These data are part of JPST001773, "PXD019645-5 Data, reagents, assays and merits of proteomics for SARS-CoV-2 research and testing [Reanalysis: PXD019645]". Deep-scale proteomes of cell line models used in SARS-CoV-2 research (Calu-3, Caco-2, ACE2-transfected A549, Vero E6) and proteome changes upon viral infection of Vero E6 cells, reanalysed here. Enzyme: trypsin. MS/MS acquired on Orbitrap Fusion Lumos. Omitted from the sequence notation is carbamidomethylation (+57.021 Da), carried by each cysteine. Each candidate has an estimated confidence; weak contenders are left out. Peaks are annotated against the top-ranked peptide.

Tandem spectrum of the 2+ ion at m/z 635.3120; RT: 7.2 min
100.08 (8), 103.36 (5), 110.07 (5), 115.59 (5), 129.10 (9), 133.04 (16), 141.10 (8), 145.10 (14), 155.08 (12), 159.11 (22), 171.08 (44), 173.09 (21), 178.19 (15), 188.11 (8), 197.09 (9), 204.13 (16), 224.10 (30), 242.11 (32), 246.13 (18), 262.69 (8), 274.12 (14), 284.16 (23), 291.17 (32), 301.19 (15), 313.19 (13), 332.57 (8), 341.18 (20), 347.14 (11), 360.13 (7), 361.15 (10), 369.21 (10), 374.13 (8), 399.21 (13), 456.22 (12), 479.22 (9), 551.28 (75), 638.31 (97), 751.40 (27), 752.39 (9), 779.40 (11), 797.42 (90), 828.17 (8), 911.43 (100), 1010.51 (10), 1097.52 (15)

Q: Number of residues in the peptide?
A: Its length is 12 residues.

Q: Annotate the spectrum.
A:
m/z 204.13: y2 +GK
m/z 291.17: y3 +S
m/z 551.28: y5 +PY
m/z 638.31: y6 +S
m/z 751.40: y7 +I
m/z 911.43: y8 +C
m/z 456.22: y8 2+
m/z 1010.51: y9 +V
m/z 1097.52: y10 +S
m/z 173.09: b2 +AT
m/z 129.10: y1-H2O
m/z 155.08: b2-H2O
m/z 242.11: b3-H2O
m/z 341.18: b4-H2O
m/z 145.10: a2
m/z 246.13: int. CI-CO
m/z 274.12: int. CI
m/z 347.14: int. SVC
m/z 133.04: immonium C(cam)

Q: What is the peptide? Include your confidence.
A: ATSVCISPYSGK
ID confidence: high
Competing matches: none in contention

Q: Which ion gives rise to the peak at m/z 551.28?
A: m/z 551.28 = y5; the last 5 residues (PYSGK), charge 1+.